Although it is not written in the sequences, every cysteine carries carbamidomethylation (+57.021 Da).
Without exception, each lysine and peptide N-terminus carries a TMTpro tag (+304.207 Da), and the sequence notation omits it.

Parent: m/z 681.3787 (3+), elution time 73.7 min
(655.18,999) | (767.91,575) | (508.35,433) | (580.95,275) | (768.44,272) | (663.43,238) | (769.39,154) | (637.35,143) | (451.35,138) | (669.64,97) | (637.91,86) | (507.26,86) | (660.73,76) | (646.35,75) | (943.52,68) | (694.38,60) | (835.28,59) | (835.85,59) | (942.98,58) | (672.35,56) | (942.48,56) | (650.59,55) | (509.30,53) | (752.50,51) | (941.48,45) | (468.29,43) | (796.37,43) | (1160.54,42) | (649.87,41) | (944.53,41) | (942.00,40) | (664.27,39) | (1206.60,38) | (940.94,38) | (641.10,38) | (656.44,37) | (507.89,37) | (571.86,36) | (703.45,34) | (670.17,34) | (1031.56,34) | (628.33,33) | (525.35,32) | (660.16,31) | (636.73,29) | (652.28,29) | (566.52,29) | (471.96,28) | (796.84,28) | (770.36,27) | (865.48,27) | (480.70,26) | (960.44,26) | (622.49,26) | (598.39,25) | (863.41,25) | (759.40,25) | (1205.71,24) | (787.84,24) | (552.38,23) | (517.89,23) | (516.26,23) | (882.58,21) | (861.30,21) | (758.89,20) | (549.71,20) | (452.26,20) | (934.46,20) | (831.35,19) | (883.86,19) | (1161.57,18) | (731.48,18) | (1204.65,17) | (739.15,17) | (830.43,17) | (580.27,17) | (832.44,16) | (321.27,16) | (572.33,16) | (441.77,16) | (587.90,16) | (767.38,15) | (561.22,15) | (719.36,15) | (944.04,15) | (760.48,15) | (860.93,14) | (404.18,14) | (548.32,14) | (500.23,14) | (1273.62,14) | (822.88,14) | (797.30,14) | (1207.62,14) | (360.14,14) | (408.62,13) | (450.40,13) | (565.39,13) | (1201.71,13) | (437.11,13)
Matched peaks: 451.35 y1, 508.35 y2, 655.18 y3, 882.58 y5, 468.29 b1, 525.35 b2, 960.44 b7, 1031.56 b8, 1160.54 b9, 580.95 b9++, 767.91 b12++, 507.26 b2-H2O or b8-H2O++, 637.35 b10++ or y3-H2O, 452.26 y1 M+1, 509.30 y2 M+1, 1161.57 b9 M+1
Candidates:
1) YGPPPGSAELNFGK: 0.99
Mods: only the fixed ones
Formula: C82[13C]14H146N18[15N]4O26
Calculated monoisotopic mass: 2041.1130 Da
Intensity explained: 49%
Bonds covered: 8 of 13
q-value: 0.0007
From protein: Putative ion channel subunit (KY5_5152c, A0A291QED4)
Protein positions: 80-93
Organism: Streptomyces formicae
Precursor neutral mass: 2041.114 Da
Cleavage: one end was not made by the enzyme
Residues whose order the peaks leave open: P3-S7, L10-N11

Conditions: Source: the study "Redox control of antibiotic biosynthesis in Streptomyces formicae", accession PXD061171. Species: Streptomyces formicae. Experimental condition: material: whole-cell biomass; medium: SFM agar; time: 5 days growth. Proteolysis was carried out with trypsin. MS2 spectra: CID, acquired on Orbitrap Eclipse. Low-resolution MS/MS; allow 0.5 m/z on fragment masses.